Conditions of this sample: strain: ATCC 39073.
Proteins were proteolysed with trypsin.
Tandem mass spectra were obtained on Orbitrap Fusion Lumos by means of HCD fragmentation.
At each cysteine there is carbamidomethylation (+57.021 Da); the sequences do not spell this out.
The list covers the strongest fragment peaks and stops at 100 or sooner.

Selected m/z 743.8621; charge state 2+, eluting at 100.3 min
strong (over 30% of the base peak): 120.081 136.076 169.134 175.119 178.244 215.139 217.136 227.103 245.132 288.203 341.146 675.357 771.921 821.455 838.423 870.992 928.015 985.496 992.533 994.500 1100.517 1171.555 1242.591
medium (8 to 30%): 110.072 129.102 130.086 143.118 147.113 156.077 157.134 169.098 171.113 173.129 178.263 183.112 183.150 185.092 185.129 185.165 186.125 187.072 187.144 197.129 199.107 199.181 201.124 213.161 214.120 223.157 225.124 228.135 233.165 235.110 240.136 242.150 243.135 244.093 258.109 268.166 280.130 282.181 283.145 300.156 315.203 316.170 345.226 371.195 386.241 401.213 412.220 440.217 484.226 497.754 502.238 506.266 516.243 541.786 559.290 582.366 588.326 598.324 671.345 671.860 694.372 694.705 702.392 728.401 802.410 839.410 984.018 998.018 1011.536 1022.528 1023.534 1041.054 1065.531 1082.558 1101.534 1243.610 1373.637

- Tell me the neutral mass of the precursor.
  A neutral mass of 1485.710 Da follows from (m/z − 1.00728) × 2.

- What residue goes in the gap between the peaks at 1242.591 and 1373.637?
  The peaks are 131.046 apart, matching methionine (M) with residue mass 131.040.

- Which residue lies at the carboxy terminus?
  Arginine (R).

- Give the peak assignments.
  - immonium F, 120.081
- immonium Y, 136.076
- y1, 175.119
- a2, 217.136
- b2, 245.132
- internal AAD, 258.109
- y2, 288.203
- b3, 316.170
- y3, 345.226
- b5-H2O, 484.226
- b5, 502.238
- y5, 588.326
- y6, 675.357
- y7, 838.423
- y8, 985.496
- y9, 1100.517
- y10, 1171.555
- y11, 1242.591
- y12, 1373.637

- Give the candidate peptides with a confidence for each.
  LMAADFYSGWGIR
ID confidence: secure

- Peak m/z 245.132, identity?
  The peak at m/z 245.132 is the ion b2, which here means the first 2 residues (LM), charge 1+.